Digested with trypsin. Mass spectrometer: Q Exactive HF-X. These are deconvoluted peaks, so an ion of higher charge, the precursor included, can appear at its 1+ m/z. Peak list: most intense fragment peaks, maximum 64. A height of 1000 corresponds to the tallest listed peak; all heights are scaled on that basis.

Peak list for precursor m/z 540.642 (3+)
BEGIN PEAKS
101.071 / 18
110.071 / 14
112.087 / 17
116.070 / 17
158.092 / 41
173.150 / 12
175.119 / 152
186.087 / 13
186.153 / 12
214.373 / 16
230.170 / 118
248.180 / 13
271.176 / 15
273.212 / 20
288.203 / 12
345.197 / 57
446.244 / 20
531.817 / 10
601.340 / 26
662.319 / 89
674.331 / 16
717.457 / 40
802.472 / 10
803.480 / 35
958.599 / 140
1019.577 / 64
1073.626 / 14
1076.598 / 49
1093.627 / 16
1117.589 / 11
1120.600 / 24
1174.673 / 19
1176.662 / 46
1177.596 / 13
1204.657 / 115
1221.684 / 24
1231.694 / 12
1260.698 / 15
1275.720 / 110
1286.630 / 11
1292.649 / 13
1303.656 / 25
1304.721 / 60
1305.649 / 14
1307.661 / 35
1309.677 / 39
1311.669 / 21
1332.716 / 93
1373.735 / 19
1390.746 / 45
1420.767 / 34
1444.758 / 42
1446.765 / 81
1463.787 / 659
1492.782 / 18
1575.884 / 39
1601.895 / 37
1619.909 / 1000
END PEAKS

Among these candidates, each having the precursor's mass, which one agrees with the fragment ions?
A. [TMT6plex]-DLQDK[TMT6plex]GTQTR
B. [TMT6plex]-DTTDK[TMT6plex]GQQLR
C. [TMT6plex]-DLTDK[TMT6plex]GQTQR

Option B. Matched fragment ions of the b and y series: 3 for A, 14 for B and 3 for C.

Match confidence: confident
Annotated peaks: 1619.909 is parent, 175.119 is y1, 958.599 is y6, 230.170 is tag ion, 1204.657 is b7, 1275.720 is y9, 1332.716 is b8, 662.319 is b4, 1019.577 is b5, 1304.721 is a8, 345.197 is b1, 1076.598 is b6, 1176.662 is a7, 158.092 is y1-NH3, 601.340 is y5, 446.244 is b2, 1174.673 is y8, 101.071 is imm Q, 112.087 is imm R-NH3, 271.176 is y2-NH3, 1073.626 is y7, 288.203 is y2